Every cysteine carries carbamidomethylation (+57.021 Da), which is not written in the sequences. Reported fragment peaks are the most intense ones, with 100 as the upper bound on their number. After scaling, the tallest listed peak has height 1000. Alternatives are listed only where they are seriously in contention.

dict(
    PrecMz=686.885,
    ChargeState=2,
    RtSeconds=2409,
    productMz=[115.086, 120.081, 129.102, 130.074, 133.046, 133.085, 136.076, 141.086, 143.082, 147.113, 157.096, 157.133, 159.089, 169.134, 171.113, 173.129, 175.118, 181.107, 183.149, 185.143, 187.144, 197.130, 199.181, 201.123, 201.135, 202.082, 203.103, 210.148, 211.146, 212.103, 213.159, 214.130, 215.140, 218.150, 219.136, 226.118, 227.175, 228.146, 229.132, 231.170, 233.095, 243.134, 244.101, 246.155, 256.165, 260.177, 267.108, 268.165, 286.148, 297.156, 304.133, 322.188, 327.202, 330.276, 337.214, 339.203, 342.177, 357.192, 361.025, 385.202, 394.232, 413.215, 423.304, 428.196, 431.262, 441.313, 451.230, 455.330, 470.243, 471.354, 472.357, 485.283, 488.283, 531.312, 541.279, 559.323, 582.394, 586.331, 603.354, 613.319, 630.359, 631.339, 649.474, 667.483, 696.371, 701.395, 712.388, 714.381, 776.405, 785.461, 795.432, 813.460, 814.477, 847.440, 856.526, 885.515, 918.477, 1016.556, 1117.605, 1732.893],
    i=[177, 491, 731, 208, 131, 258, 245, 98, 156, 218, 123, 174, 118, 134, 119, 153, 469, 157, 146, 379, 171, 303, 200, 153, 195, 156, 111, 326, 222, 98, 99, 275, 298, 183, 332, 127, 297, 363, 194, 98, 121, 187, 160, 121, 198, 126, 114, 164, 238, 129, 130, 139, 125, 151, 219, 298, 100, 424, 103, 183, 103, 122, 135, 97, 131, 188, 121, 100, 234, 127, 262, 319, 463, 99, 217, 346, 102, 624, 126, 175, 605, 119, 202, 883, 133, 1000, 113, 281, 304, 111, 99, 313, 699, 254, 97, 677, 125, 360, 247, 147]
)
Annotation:
- y1, 147.113
- y2, 218.150
- y5, 431.262
- y6, 488.283
- y7, 559.323
- y8, 630.359
- y9, 701.395
- y10, 814.477
- y11, 885.515
- y12, 1016.556
- y13, 1117.605
- b2, 143.082
- b3, 256.165
- y1-H2O, 129.102
- y2-NH3, 201.123
- b4-H2O, 339.203
- b5-H2O, 470.243
- b6-H2O, 541.279
- a2, 115.086
- int TMA, 304.133
- int ALAA, 327.202
Putative IDs:
1. AALTMALAAAGGGVAK | secure
PTMs: none
Chemical formula: C59H105N17O18S
Calculated mass: 1371.7544 Da
Bonds covered: 12 of 15
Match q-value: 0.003
From protein: Elongation factor Tu (LOC112286856, A0A2K1LBF5)
Residues: 94-109
Peptide ends: one end was not made by the enzyme
Residues whose order the peaks leave open: G12-V14

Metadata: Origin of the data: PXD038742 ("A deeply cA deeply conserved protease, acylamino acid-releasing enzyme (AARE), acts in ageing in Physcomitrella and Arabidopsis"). Recorded for this sample: organism: Physcomitrella patens. Digested with trypsin. Acquisition instrument: Q Exactive.